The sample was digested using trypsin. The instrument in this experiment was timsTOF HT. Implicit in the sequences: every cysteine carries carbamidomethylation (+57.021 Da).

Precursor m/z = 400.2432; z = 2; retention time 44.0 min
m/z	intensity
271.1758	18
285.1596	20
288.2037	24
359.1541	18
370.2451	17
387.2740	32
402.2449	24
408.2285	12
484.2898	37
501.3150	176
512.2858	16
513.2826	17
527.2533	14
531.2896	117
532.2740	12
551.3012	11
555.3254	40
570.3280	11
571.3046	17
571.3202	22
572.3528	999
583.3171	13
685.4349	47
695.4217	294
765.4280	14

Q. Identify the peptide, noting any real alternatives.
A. {"NIANVIR": "99%"}

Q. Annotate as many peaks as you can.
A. a3 at 271.18, y2 at 288.20, y3-NH3 at 370.25, y3 at 387.27, y4-NH3 at 484.29, y4 at 501.32, b5 at 512.29, y5-NH3 at 555.33, y5 at 572.35, y6 at 685.43

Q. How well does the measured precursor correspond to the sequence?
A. A theoretical m/z of 400.2429 puts the error at +0.8 ppm.